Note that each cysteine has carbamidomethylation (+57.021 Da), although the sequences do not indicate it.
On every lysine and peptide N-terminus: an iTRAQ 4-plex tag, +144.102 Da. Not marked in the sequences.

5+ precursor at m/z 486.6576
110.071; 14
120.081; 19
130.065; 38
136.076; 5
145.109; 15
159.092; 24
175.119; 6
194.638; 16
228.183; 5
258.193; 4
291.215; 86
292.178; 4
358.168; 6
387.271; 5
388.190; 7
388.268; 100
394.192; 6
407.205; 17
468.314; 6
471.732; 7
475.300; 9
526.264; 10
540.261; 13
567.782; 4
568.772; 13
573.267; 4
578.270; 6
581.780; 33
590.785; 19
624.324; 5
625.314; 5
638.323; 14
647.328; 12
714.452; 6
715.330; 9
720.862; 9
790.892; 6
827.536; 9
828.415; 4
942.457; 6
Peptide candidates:
* FN[Deamidated]GGGHINHTIFWTNLSPK - high, 99%
Mods: deamidation on N2
Precursor error: -0.6 ppm
Intensity explained: 76%
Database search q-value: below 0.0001
Order not shown by the fragments: W13-L16
Peak labels:
110.071; 14 [H immonium]
120.081; 19 [F immonium]
130.065; 38 [?]
136.076; 5 [?]
145.109; 15 [intact tag]
159.092; 24 [W immonium]
175.119; 6 [?]
194.638; 16 [y2++]
228.183; 5 [?]
258.193; 4 [?]
291.215; 86 [y1]
292.178; 4 [b1]
358.168; 6 [b6++]
387.271; 5 [?]
388.190; 7 [?]
388.268; 100 [y2]
394.192; 6 [b10+++]
407.205; 17 [b2]
468.314; 6 [?]
471.732; 7 [b8++]
475.300; 9 [y3]
526.264; 10 [?]
540.261; 13 [b9++]
567.782; 4 [?]
568.772; 13 [?]
573.267; 4 [?]
578.270; 6 [b5]
581.780; 33 [b10-H2O++]
590.785; 19 [b10++]
624.324; 5 [?]
625.314; 5 [?]
638.323; 14 [b11-H2O++]
647.328; 12 [b11++]
714.452; 6 [?]
715.330; 9 [b6]
720.862; 9 [b12++]
790.892; 6 [?]
827.536; 9 [?]
828.415; 4 [b7]
942.457; 6 [b8]

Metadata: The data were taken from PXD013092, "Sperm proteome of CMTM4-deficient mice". Species sampled: Mus musculus. Sample conditions: material: sperm; itraq mix: Cmtm4 knockout and wild type. Proteins were subjected to digestion with trypsin. Instrument: Q Exactive.